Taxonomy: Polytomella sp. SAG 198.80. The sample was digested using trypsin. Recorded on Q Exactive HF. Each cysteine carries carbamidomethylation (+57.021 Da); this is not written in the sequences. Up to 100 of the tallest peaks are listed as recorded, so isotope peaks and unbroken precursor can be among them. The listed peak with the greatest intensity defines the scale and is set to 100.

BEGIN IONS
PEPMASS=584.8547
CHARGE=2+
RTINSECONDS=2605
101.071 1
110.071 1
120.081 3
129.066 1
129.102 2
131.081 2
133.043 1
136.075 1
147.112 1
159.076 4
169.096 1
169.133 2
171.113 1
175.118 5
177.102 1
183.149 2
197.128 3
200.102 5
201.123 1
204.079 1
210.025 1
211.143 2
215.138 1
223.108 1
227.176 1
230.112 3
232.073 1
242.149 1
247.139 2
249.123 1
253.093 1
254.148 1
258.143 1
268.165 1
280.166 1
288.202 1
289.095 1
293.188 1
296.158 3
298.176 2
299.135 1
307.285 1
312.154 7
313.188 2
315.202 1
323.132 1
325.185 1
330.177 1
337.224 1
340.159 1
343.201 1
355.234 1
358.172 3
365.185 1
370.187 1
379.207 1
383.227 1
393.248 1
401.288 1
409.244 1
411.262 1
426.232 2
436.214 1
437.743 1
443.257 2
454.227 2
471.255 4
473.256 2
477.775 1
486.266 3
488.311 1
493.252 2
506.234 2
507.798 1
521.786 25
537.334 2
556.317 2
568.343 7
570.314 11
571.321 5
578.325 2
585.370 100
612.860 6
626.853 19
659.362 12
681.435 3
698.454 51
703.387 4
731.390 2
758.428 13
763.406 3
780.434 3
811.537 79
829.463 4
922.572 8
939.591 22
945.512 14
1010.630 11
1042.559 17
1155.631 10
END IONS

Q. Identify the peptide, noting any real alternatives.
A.
1. SAAQLLPSLLR | 99%

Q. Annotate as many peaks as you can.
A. Q immonium = 101.071, a2 = 131.081, b2 = 159.076, y1 = 175.118, int. LP-CO = 183.149, int. AQ = 200.102, int. SL = 201.123, int. LP = 211.143, int. LL = 227.176, b3 = 230.112, int. QL = 242.149, int. LPS-H2O = 280.166, y2 = 288.202, y5 2+ = 293.188, int. LPS = 298.176, int. AQL = 313.188, a4 = 330.177, b4-H2O = 340.159, int. QLL = 355.234, b4 = 358.172, y3 = 401.288, int. LLPS = 411.262, a5 = 443.257, b5-NH3 = 454.227, b5 = 471.255, y5-NH3 = 568.343, y6-NH3 = 681.435, y6 = 698.454, y7 = 811.537, y8-NH3 = 922.572, y8 = 939.591, y9 = 1010.630

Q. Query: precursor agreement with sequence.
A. With a calculated m/z of 584.8561, the error comes to -2.3 ppm.

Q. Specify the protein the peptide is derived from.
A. TOG domain-containing protein (PPAR00522_LOCUS16125, A0A7S0VCH6, Polytomella parva), residues 736 to 746.

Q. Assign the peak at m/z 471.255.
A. m/z 471.255 is due to b5, that is, the first 5 residues (SAAQL), charge 1+.